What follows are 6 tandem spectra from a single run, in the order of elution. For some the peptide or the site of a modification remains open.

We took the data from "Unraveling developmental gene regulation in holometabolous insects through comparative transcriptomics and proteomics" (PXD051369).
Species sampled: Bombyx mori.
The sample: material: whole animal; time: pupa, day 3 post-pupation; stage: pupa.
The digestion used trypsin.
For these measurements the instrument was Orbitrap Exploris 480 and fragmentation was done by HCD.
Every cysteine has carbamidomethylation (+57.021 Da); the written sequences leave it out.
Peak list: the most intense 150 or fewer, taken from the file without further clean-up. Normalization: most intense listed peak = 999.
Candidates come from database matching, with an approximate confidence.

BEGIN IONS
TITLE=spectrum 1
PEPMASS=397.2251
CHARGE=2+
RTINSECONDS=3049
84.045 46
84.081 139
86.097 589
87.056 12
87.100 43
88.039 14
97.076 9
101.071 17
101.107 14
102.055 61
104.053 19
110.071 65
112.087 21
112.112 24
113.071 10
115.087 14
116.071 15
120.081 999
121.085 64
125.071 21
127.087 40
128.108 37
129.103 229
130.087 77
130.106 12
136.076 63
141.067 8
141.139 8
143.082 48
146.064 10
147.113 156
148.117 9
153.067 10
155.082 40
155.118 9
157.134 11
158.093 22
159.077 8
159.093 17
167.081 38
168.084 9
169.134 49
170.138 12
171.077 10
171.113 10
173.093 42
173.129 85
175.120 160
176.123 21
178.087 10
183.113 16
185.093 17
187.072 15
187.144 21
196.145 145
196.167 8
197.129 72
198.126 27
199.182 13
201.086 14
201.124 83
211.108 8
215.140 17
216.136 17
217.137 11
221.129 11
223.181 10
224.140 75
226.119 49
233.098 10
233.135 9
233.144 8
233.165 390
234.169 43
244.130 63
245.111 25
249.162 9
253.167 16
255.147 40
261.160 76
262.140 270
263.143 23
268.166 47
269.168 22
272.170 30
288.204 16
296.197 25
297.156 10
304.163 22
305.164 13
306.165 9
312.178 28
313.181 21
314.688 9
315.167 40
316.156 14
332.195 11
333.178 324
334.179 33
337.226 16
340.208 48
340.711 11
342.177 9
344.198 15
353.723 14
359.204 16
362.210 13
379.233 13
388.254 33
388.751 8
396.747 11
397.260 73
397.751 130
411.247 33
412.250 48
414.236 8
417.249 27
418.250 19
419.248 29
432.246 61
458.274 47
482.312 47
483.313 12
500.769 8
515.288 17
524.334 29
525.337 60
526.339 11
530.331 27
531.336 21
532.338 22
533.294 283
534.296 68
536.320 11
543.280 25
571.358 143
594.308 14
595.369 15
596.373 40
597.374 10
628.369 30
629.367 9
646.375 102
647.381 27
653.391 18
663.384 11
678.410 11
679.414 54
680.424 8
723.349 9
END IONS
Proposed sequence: FLTVAN[Deamidated]K
Confidence in the match: 0.99
Calculated monoisotopic mass: 792.4382 Da
Precursor mass error: -3.2 ppm
Bonds covered: 6 of 6
Source protein: Chymotrypsin inhibitor CI-8A (Q967V9)
Assignments: 147.11 [y1 +K] | 262.14 [y2 +N[Deamidated]] | 333.18 [y3 +A] | 432.25 [y4 +V] | 533.29 [y5 +T] | 646.38 [y6 +L] | 261.16 [b2 +FL] | 362.21 [b3 +T] | 129.10 [y1-H2O] | 130.09 [y1-NH3] | 244.13 [y2-H2O] | 245.11 [y2-NH3] | 315.17 [y3-H2O] | 414.24 [y4-H2O] | 515.29 [y5-H2O] | 628.37 [y6-H2O] | 314.69 [y6-H2O(2+)] | 344.20 [b3-H2O] | 233.17 [a2] | 159.08 [internal AN[Deamidated]-CO] | 171.11 [internal VA] | 173.13 [internal TV-CO] | 183.11 [internal TV-H2O] | 187.07 [internal AN[Deamidated]] | 187.14 [internal LT-CO] | 197.13 [internal LT-H2O] | 201.12 [internal TV] | 215.14 [internal LT] | 84.08 [imm K-NH3] | 86.10 [imm L/I] | 101.11 [imm K] | 120.08 [imm F] | 87.10 [imm L/I+i] | 121.09 [imm F+i] | 130.11 [y1-H2O+i] | 148.12 [y1+i] | 234.17 [a2+i] | 263.14 [y2+i] | 334.18 [y3+i] | 534.30 [y5+i] | 629.37 [y6-H2O+i] | 647.38 [y6+i]

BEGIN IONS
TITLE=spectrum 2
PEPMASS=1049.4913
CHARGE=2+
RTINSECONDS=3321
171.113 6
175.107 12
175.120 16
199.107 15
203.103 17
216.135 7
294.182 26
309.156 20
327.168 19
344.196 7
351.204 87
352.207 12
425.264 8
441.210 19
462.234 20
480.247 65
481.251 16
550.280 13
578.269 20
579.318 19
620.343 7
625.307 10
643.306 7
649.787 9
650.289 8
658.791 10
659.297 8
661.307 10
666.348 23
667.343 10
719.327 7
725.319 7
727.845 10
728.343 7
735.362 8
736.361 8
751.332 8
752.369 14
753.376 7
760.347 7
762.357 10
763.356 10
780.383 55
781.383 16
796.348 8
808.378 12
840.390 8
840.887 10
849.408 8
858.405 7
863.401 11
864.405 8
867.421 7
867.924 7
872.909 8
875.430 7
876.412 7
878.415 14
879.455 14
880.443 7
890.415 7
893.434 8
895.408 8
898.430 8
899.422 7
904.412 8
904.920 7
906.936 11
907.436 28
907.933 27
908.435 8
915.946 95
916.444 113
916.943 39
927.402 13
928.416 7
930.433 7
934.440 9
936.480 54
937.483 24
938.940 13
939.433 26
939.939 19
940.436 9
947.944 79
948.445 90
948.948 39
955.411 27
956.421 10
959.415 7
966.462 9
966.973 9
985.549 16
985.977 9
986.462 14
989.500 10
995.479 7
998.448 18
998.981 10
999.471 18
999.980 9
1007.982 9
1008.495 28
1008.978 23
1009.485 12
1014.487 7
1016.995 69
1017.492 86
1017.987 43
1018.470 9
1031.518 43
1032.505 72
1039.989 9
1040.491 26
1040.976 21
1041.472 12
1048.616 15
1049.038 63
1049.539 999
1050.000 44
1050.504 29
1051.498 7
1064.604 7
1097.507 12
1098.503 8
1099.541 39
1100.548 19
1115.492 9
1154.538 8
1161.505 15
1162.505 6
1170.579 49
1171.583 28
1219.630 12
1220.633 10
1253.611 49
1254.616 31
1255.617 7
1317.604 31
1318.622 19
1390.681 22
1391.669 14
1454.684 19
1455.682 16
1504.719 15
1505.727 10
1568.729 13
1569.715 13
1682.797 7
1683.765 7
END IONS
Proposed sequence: TTPTQNHM[Oxidation]AYGVNSVEGFK as its M+1 isotope
Confidence in the match: 0.95
Calculated monoisotopic mass: 2095.9633 Da
Bonds covered: 14 of 18
Source protein: 30K protein 4 (101747018, H9B437)
Assignments: 294.18 [y2 +FK] | 351.20 [y3 +G] | 480.25 [y4 +E] | 579.32 [y5 +V] | 666.35 [y6 +S] | 780.38 [y7 +N] | 879.46 [y8 +V] | 936.48 [y9 +G] | 1099.54 [y10 +Y] | 550.28 [y10(2+)] | 1170.58 [y11 +A] | 1454.68 [y13 +HM[Oxidation]] | 727.85 [y13(2+)] | 1568.73 [y14 +N] | 899.42 [y16(2+) +TQ] | 947.94 [y17(2+) +P] | 203.10 [b2 +TT] | 643.31 [b6] | 927.40 [b8 +HM[Oxidation]] | 998.45 [b9 +A] | 1161.51 [b10 +Y] | 1317.60 [b12 +GV] | 462.23 [y4-H2O] | 763.36 [y7-NH3] | 1390.68 [y13-CH4SO] | 719.33 [y13-NH3(2+)] | 1504.72 [y14-CH4SO] | 840.39 [y15-NH3(2+)] | 867.42 [y16-CH4SO(2+)] | 890.42 [y16-H2O(2+)] | 915.95 [y17-CH4SO(2+)] | 938.94 [y17-H2O(2+)] | 939.43 [y17-NH3(2+)] | 625.31 [b6-H2O] | 762.36 [b7-H2O] | 863.40 [b8-CH4SO] | 934.44 [b9-CH4SO] | 1097.51 [b10-CH4SO] | 751.33 [b14-NH3(2+)] | 175.11 [a2] | 1017.00 [prec-CH4SO(2+)] | 1039.99 [prec-H2O(2+)] | 1040.49 [prec-NH3(2+)] | 171.11 [internal TP-CO] | 199.11 [internal TP] | 309.16 [internal PTQ-H2O] | 327.17 [internal PTQ] | 441.21 [internal PTQN] | 578.27 [internal PTQNH] | 352.21 [y3+i] | 481.25 [y4+i] | 728.34 [y13(2+)+i] | 781.38 [y7+i] | 840.89 [y15-NH3(2+)+i] | 864.41 [b8-CH4SO+i] | 867.92 [y16-CH4SO(2+)+i] | 916.44 [y17-CH4SO(2+)+i] | 916.94 [y17-CH4SO(2+)+2i] | 937.48 [y9+i] | 939.94 [y17-NH3(2+)+i] | 940.44 [y17-NH3(2+)+2i] | 948.45 [y17(2+)+i] | 948.95 [y17(2+)+2i] | 1017.49 [prec-CH4SO(2+)+i] | 1017.99 [prec-CH4SO(2+)+2i] | 1098.50 [b10-CH4SO+i] | 1100.55 [y10+i] | 1162.51 [b10+i] | 1171.58 [y11+i] | 1455.68 [y13+i] | 1505.73 [y14-CH4SO+i]

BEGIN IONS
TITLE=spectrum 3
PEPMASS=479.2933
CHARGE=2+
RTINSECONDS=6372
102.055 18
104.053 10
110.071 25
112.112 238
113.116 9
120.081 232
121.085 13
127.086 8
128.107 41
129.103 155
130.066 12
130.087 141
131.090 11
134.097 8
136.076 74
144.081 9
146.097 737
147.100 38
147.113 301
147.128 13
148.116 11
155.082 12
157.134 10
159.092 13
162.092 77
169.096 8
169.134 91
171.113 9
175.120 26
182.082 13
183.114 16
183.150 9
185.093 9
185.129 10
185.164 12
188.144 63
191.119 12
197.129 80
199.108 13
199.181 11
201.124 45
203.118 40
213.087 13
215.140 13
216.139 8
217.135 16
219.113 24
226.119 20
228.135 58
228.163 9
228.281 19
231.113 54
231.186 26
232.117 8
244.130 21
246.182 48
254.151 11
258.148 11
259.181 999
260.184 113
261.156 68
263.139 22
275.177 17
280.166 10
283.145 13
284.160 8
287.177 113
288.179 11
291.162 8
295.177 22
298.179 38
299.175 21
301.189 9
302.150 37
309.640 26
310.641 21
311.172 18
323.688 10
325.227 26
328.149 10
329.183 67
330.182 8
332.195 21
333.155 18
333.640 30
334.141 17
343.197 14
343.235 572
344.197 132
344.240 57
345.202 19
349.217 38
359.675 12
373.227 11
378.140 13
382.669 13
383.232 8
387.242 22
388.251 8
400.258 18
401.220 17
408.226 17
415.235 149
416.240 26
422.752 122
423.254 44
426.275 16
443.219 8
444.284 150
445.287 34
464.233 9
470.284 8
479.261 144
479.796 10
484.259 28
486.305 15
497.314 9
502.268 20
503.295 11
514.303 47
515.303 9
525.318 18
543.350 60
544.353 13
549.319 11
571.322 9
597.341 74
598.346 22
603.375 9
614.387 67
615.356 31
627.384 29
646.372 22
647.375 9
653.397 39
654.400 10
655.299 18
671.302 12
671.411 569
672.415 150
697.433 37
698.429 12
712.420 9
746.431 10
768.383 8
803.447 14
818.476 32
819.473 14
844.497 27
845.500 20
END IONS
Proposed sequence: unassigned

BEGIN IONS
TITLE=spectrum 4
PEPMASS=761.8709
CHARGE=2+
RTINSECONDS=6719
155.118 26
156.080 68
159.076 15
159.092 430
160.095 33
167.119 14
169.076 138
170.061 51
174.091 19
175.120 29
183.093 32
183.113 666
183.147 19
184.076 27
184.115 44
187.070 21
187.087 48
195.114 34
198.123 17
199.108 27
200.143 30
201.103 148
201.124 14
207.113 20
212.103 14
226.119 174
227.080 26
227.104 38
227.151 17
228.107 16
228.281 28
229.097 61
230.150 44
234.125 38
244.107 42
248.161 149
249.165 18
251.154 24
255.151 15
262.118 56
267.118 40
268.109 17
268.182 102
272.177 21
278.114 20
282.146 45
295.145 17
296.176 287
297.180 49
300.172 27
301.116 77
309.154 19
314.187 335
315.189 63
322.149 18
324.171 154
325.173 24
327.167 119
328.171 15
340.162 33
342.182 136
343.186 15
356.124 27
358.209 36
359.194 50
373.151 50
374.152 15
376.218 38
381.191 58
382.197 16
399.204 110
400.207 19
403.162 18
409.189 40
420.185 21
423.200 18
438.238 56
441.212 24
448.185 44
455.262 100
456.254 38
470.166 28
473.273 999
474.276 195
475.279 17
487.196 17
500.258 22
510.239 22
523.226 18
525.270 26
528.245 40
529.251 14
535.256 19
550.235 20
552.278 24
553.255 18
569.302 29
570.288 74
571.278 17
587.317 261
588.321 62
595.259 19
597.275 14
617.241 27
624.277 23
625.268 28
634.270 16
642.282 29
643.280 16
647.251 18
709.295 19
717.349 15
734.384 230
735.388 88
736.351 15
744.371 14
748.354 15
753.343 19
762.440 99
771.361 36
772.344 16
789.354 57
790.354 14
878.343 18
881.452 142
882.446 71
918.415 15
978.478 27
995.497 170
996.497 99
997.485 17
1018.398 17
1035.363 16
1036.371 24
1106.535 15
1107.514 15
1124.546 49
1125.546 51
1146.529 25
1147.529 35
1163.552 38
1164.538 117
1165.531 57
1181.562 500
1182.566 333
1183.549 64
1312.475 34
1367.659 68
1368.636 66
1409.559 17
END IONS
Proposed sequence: [Acetyl]-LWGENFFNPQTK
Confidence in the match: 0.75
Assignments: 248.16 [y2 +TK] | 376.22 [y3 +Q] | 473.27 [y4 +P] | 587.32 [y5 +N] | 734.38 [y6 +F] | 881.45 [y7 +F] | 995.50 [y8 +N] | 1124.55 [y9 +E] | 1181.56 [y10 +G] | 342.18 [b2 +[Acetyl]-LW] | 399.20 [b3 +G] | 528.25 [b4 +E] | 642.28 [b5 +N] | 789.35 [b6 +F] | 1147.53 [b9 +FNP] | 230.15 [y2-H2O] | 358.21 [y3-H2O] | 359.19 [y3-NH3] | 455.26 [y4-H2O] | 569.30 [y5-H2O] | 570.29 [y5-NH3] | 978.48 [y8-NH3] | 1106.54 [y9-H2O] | 1107.51 [y9-NH3] | 1163.55 [y10-H2O] | 1164.54 [y10-NH3] | 324.17 [b2-H2O] | 381.19 [b3-H2O] | 510.24 [b4-H2O] | 624.28 [b5-H2O] | 625.27 [b5-NH3] | 918.42 [b7-H2O] | 314.19 [a2] | 159.08 [internal GE-CO] | 187.07 [internal GE] | 198.12 [internal PQ-CO] | 212.10 [internal NP] | 226.12 [internal PQ] | 234.13 [internal NF-CO] | 244.11 [internal WG] | 262.12 [internal NF] | 295.15 [internal FF] | 301.12 [internal GEN] | 309.15 [internal PQT-H2O] | 327.17 [internal PQT] | 340.16 [internal NPQ] | 373.15 [internal WGE] | 409.19 [internal NFF] | 441.21 [internal NPQT] | 448.19 [internal GENF] | 487.20 [internal WGEN] | 159.09 [imm W] | 160.10 [imm W+i] | 249.17 [y2+i] | 315.19 [a2+i] | 325.17 [b2-H2O+i] | 328.17 [internal PQT+i] | 343.19 [b2+i] | 374.15 [internal WGE+i] | 382.20 [b3-H2O+i] | 400.21 [b3+i] | 474.28 [y4+i] | 475.28 [y4+2i] | 529.25 [b4+i] | 588.32 [y5+i] | 643.28 [b5+i] | 735.39 [y6+i] | 790.35 [b6+i] | 996.50 [y8+i] | 1125.55 [y9+i] | 1182.57 [y10+i]

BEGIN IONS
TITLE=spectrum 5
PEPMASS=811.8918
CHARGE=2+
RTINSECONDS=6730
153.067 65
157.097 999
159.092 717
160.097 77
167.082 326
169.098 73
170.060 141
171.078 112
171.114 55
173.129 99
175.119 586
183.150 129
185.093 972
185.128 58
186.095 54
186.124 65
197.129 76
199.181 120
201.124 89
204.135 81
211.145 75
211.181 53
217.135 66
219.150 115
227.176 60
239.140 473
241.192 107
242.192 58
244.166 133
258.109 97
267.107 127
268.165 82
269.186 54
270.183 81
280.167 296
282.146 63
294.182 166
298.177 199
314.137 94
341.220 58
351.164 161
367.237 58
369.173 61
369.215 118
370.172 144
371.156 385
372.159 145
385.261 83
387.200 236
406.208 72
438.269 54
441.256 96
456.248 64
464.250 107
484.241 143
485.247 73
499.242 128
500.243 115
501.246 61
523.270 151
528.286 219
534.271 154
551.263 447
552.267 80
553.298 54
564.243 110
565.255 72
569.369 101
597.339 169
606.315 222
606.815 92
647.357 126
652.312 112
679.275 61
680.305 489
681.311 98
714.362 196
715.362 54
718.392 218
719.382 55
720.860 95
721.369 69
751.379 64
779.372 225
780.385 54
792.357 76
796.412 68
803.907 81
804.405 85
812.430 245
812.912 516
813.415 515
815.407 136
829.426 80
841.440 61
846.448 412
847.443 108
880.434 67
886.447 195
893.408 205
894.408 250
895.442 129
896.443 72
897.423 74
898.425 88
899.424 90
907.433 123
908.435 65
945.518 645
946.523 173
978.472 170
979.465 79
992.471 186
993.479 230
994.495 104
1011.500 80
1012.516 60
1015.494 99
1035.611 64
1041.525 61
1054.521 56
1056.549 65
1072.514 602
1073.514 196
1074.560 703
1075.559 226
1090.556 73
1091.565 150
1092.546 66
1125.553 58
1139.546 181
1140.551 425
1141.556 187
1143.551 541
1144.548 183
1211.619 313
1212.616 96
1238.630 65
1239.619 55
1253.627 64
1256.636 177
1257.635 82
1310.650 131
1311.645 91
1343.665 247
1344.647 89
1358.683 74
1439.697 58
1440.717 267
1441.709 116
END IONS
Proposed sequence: [Acetyl]-AAEGLFVTIDEMER
Confidence in the match: 0.85
Calculated monoisotopic mass: 1621.7658 Da
Precursor mass error: +2.0 ppm
Bonds covered: 10 of 13
Assignments: 175.12 [y1 +R] | 564.24 [y4 +EME] | 679.28 [y5 +D] | 792.36 [y6 +I] | 893.41 [y7 +T] | 992.47 [y8 +V] | 1139.55 [y9 +F] | 185.09 [b2 +[Acetyl]-AA] | 314.14 [b3 +E] | 371.16 [b4 +G] | 484.24 [b5 +L] | 167.08 [b2-H2O] | 1041.53 [b10-H2O] | 157.10 [a2] | 456.25 [a5] | 258.11 [internal AEG] | 186.10 [b2+i] | 372.16 [b4+i] | 485.25 [b5+i] | 993.48 [y8+i]

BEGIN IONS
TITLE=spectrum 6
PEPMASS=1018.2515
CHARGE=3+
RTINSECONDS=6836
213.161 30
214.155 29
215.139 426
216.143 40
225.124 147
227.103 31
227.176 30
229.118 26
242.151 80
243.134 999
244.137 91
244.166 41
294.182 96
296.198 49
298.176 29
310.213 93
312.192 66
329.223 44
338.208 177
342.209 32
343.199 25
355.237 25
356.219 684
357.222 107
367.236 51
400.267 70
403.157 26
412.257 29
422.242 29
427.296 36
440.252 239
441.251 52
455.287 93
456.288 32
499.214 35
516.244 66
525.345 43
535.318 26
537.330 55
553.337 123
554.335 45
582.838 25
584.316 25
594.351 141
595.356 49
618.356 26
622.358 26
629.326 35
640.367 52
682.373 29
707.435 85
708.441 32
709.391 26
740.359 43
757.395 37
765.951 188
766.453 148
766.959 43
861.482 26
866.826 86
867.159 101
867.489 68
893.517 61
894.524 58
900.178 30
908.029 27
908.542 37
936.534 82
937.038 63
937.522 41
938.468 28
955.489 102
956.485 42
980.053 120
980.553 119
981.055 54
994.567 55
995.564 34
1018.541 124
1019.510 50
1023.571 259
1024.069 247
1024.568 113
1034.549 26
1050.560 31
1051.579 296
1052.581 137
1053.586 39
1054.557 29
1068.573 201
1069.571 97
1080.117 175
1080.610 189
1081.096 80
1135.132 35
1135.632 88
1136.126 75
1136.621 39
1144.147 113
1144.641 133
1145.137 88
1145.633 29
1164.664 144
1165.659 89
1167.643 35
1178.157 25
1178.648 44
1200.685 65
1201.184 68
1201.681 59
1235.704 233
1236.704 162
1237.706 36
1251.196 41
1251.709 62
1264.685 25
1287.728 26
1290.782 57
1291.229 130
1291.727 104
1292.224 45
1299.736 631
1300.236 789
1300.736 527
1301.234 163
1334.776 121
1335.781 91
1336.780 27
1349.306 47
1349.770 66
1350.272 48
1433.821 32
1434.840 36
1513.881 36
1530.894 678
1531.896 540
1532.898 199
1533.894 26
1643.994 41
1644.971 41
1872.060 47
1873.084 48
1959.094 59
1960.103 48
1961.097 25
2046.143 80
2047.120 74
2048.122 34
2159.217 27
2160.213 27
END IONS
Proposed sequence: ELIVPTLQLSSGGNIPVVALGTWLGHRPK
Confidence in the match: 0.99
Calculated monoisotopic mass: 3051.7233 Da
Precursor mass error: +3.1 ppm
Bonds covered: 25 of 28
Assignments: 244.17 [y2 +PK] | 400.27 [y3 +R] | 537.33 [y4 +H] | 594.35 [y5 +G] | 707.44 [y6 +L] | 893.52 [y7 +W] | 994.57 [y8 +T] | 1051.58 [y9 +G] | 1164.66 [y10 +L] | 582.84 [y10(2+)] | 1235.70 [y11 +A] | 618.36 [y11(2+)] | 1334.78 [y12 +V] | 1433.82 [y13 +V] | 1530.89 [y14 +P] | 765.95 [y14(2+)] | 1643.99 [y15 +I] | 908.03 [y17(2+) +GN] | 1872.06 [y18 +G] | 936.53 [y18(2+)] | 1959.09 [y19 +S] | 980.05 [y19(2+)] | 2046.14 [y20 +S] | 1023.57 [y20(2+)] | 2159.22 [y21 +L] | 1080.12 [y21(2+)] | 1144.15 [y22(2+) +Q] | 1200.69 [y23(2+) +L] | 1251.20 [y24(2+) +T] | 1299.74 [y25(2+) +P] | 243.13 [b2 +EL] | 356.22 [b3 +I] | 455.29 [b4 +V] | 1034.55 [y9-NH3] | 1513.88 [y14-NH3] | 1135.13 [y22-H2O(2+)] | 1135.63 [y22-NH3(2+)] | 1291.23 [y25-NH3(2+)] | 225.12 [b2-H2O] | 338.21 [b3-H2O] | 215.14 [a2] | 427.30 [a4] | 213.16 [internal IV] | 214.16 [internal LQ-CO] | 227.18 [internal LI] | 242.15 [internal LQ] | 294.18 [internal PTL-H2O] | 296.20 [internal PVV] | 298.18 [internal VPT] | 310.21 [internal IVP] | 312.19 [internal PTL] | 343.20 [internal TLQ] | 355.24 [internal LQL] | 367.24 [internal PVVA] | 440.25 [internal PTLQ] | 553.34 [internal PTLQL] | 640.37 [internal PTLQLS] | 216.14 [a2+i] | 244.14 [b2+i] | 357.22 [b3+i] | 441.25 [internal PTLQ+i] | 456.29 [b4+i] | 554.34 [internal PTLQL+i] | 595.36 [y5+i] | 708.44 [y6+i] | 766.45 [y14(2+)+i] | 766.96 [y14(2+)+2i] | 894.52 [y7+i] | 937.04 [y18(2+)+i] | 980.55 [y19(2+)+i] | 981.06 [y19(2+)+2i] | 995.56 [y8+i] | 1024.07 [y20(2+)+i] | 1024.57 [y20(2+)+2i] | 1052.58 [y9+i] | 1053.59 [y9+2i] | 1080.61 [y21(2+)+i] | 1136.13 [y22-NH3(2+)+i] | 1136.62 [y22-NH3(2+)+2i] | 1144.64 [y22(2+)+i] | 1145.14 [y22(2+)+2i] | 1145.63 [y22(2+)+3i] | 1165.66 [y10+i] | 1201.18 [y23(2+)+i] | 1201.68 [y23(2+)+2i] | 1236.70 [y11+i] | 1237.71 [y11+2i] | 1291.73 [y25-NH3(2+)+i] | 1292.22 [y25-NH3(2+)+2i] | 1300.24 [y25(2+)+i] | 1300.74 [y25(2+)+2i] | 1301.23 [y25(2+)+3i] | 1335.78 [y12+i] | 1336.78 [y12+2i] | 1531.90 [y14+i] | 1532.90 [y14+2i] | 1533.89 [y14+3i] | 1960.10 [y19+i] | 1961.10 [y19+2i] | 2160.21 [y21+i]